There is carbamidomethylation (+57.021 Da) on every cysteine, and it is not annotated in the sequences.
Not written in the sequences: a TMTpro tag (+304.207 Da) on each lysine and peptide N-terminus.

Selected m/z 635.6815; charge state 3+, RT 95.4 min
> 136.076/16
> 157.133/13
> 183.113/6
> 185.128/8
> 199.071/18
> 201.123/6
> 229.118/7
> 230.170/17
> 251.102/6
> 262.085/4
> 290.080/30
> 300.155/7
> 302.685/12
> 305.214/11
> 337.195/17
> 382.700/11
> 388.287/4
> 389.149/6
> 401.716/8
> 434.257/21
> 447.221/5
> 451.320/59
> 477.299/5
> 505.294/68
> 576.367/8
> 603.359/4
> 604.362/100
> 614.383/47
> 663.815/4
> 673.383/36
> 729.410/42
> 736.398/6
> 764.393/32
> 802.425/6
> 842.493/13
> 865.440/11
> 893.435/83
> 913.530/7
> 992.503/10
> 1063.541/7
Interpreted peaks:
136.08 immonium Y
157.13 internal AL-28
185.13 internal AL
201.12 internal EV-28
229.12 internal EV
262.09 internal CE-28
290.08 internal CE
300.16 internal EVA
305.21 cleaved tag
389.15 internal VCE
434.26 b1
451.32 y1
477.30 a2
505.29 b2
576.37 a3
604.36 b3
614.38 y2
729.41 y3
736.40 y10^2+
764.39 b4
842.49 y4
865.44 a5
893.44 b5
913.53 y5
992.50 b6
1063.54 b7
Sequences that fit:
- EAVCEVALDYK, probability 99%
PTMs: only the fixed ones | Matched intensity: 80% | Bonds covered: 10 of 10 | Source protein: Spectrin beta chain, non-erythrocytic 1 (SPTBN1, Q01082) | Position in protein: 2259-2269 | Organism: Homo sapiens

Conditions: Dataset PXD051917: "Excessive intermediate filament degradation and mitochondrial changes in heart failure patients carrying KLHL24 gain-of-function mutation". In terms of species, the sample is from Homo sapiens. The protease here was trypsin. Which instrument and fragmentation? Orbitrap Exploris 480 and HCD.